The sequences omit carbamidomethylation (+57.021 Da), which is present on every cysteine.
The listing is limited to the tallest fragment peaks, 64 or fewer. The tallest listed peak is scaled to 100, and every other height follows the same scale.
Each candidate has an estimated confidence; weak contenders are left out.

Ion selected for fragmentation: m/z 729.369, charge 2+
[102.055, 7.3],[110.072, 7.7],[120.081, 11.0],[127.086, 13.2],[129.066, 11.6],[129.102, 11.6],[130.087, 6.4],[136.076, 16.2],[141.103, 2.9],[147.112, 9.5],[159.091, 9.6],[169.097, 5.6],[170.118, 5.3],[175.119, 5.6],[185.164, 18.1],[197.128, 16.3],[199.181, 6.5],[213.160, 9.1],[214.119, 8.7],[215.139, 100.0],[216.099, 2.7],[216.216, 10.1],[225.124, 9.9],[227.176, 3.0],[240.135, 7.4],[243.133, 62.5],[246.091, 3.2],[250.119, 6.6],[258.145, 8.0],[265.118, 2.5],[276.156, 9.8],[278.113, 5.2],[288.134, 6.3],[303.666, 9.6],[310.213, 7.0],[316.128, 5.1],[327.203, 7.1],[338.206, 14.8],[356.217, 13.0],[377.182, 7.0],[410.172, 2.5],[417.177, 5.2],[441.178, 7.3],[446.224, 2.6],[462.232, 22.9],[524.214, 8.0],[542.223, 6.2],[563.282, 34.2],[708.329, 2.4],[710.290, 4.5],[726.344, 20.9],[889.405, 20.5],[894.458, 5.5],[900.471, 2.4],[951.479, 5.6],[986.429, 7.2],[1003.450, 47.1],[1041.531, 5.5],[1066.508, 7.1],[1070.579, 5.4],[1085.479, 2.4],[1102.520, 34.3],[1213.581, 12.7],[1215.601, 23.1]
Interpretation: EIIVNYYTWEK
Estimated confidence: near certain
Molecular formula: C70H100N14O20
Theoretical neutral mass: 1456.7238 Da
Matched intensity: 76%
Cleavages seen: 9 of 10
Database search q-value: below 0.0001
Precursor neutral mass: 1456.723 Da
Order not fixed by the main ion series: E1-I2
Assigned peaks:
m/z 147.112: y1
m/z 276.156: y2
m/z 462.232: y3
m/z 563.282: y4
m/z 726.344: y5
m/z 889.405: y6
m/z 1003.450: y7
m/z 1102.520: y8
m/z 1215.601: y9
m/z 243.133: b2
m/z 356.217: b3
m/z 129.102: y1-18
m/z 130.087: y1-17
m/z 258.145: y2-18
m/z 708.329: y5-18
m/z 986.429: y7-17
m/z 225.124: b2-18
m/z 338.206: b3-18
m/z 102.055: a1
m/z 215.139: a2
m/z 185.164: int IV-28
m/z 199.181: int II-28
m/z 213.160: int IV
m/z 214.119: int VN
m/z 227.176: int II
m/z 250.119: int NY-28
m/z 265.118: int YT
m/z 278.113: int NY
m/z 288.134: int TW
m/z 316.128: int WE
m/z 327.203: int IVN
m/z 377.182: int VNY
m/z 417.177: int TWE
m/z 441.178: int NYY
m/z 542.223: int NYYT
m/z 136.076: immonium Y
m/z 159.091: immonium W

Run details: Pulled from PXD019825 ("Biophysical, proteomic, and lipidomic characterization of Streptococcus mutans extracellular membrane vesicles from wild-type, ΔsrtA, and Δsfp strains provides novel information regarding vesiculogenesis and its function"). Organism(s): Streptococcus mutans serotype C. Recorded for this sample: material: cytoplasmic membrane; medium: Terleckyj defined medium; genotype: wild type. The peptides come from proteins digested with trypsin. Mass spectrometer used: Q Exactive HF.